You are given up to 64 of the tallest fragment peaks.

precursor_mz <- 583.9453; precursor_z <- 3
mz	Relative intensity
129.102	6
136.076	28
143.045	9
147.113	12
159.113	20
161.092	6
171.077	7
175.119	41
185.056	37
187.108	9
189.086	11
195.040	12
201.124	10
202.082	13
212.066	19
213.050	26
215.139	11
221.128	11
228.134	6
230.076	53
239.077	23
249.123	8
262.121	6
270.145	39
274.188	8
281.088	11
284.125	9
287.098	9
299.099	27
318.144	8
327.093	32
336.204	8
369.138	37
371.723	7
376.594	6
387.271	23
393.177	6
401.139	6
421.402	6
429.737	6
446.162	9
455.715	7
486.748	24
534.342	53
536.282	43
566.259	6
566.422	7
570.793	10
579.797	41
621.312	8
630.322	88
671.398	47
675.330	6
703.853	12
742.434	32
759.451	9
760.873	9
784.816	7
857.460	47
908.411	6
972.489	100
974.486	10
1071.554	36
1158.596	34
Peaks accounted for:
SV-CO internal: 159.113
TS-CO internal: 161.092
TS-H2O internal: 171.077
y1+: 175.119
SV internal: 187.108
TS internal: 189.086
a2+: 202.082
b2-H2O+: 212.066
b2-NH3+: 213.050
FT-CO internal: 221.128
b2+: 230.076
FT internal: 249.123
y2+: 274.188
b3+: 287.098
b4-NH3+: 327.093
y5++: 336.204
y6++: 371.723
y3+: 387.271
GFTS internal: 393.177
y8++: 486.748
y4+: 534.342
y9++: 536.282
y10-H2O++: 570.793
y10++: 579.797
y11-H2O++: 621.312
y11++: 630.322
y5+: 671.398
y12++: 703.853
y6+: 742.434
y14++: 760.873
y7+: 857.460
y8+: 972.489
y9+: 1071.554
y10+: 1158.596
Proposed peptides:
* DNGGFTSVDDAHFLVR, probability 99%
Elemental formula: C76H112N22O26
Monoisotopic mass: 1748.8118 Da
Protein match: Histidine ammonia-lyase (HAL, P42357)
Location: 41-56
Observed mass: 1748.814 Da

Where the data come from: Source species: Homo sapiens. Experimental condition: run type: fraction series; strain: Hep3B; material: cells; health: hepatocellular carcinoma; method: Q Exactive, data-dependent LC-MS/MS; fraction: fraction 3. Note that fragmentation was by HCD.